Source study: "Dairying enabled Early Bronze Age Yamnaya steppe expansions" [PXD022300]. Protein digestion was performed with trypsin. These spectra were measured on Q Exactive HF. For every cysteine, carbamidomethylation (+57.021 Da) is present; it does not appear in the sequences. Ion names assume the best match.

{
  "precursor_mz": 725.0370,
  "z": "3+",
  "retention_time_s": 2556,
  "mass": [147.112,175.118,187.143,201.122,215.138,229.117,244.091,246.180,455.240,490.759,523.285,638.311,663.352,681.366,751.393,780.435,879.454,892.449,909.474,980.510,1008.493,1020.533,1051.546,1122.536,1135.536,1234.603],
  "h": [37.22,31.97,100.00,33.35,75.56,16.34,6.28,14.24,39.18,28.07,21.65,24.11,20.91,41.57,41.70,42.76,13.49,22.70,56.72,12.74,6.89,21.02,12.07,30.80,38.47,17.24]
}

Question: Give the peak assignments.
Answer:
| m/z | ion |
|---|---|
| 147.112 | y1 +K |
| 246.180 | y2 +V |
| 523.285 | y4 +NY |
| 638.311 | y5 +D |
| 751.393 | y6 +L |
| 879.454 | y7 +Q |
| 1008.493 | y8 +E |
| 1122.536 | y9 +N |
| 681.366 | b7 |
| 780.435 | b8 +V |
| 909.474 | b9 +E |
| 455.240 | b9^2 |
| 980.510 | b10 +A |
| 490.759 | b10^2 |
| 1051.546 | b11 +A |
| 663.352 | b7-H2O |
| 892.449 | b9-NH3 |
| 201.122 | internal TV |
| 229.117 | internal VE |
| 244.091 | internal NE |

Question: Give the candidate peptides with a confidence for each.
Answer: GPRPTATVEAANEQLDNYVK
Certainty: very high, 99%
Next best: none

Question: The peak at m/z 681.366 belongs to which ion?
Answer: The peak at m/z 681.366 comes from b7, that is, the first 7 residues (GPRPTAT), charge 1+.